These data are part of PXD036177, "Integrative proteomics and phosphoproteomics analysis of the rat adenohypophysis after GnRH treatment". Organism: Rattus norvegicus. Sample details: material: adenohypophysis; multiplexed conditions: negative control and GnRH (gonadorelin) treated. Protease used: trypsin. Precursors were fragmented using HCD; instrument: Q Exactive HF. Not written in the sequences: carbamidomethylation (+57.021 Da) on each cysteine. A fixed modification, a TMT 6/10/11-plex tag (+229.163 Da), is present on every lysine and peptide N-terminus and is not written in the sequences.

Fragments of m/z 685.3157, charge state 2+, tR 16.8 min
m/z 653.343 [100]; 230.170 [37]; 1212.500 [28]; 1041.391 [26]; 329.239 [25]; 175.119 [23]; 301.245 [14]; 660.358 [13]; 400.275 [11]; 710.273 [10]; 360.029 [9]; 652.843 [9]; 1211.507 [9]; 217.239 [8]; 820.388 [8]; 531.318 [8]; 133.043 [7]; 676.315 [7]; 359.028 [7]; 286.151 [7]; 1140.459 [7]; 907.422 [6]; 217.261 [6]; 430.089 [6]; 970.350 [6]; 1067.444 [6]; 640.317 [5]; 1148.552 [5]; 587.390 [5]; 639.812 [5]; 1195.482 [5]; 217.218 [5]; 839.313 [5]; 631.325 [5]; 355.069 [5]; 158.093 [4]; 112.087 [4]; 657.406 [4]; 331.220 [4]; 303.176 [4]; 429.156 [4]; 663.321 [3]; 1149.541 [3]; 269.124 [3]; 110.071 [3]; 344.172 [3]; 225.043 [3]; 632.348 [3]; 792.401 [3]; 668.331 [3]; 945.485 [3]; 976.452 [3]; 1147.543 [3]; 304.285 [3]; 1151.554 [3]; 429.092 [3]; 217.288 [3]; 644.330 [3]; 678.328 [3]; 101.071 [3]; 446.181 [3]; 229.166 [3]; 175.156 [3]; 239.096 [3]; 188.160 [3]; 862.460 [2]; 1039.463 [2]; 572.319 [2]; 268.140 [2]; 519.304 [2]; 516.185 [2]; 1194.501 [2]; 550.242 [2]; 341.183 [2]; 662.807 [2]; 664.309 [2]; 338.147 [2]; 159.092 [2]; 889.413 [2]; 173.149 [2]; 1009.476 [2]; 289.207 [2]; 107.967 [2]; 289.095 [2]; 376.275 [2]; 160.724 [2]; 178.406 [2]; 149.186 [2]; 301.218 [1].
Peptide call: VAMECSCQR
Certainty: secure
Modifications: only the fixed ones | Theoretical neutral mass: 1368.6151 Da | Mass error: +1.3 ppm | Explained intensity: 41% | Bonds covered: 8 of 8 | Organism: Rattus norvegicus | Measured neutral mass: 1368.617 Da | Order taken from the database: none
Fragment annotation: 101.07 (Q immonium), 112.09 (R-17 immonium), 133.04 (C(cam) immonium), 158.09 (y1-17), 175.12 (y1), 230.17 (whole tag), 286.15 (y2-17), 301.25 (a1), 303.18 (y2), 329.24 (b1), 400.28 (b2), 446.18 (y3-17), 531.32 (b3), 550.24 (y4), 660.36 (b4), 676.32 (prec-18^2+), 710.27 (y5), 820.39 (b5), 839.31 (y6), 889.41 (b6-18), 907.42 (b6), 970.35 (y7), 1039.46 (a7), 1041.39 (y8), 1067.44 (b7)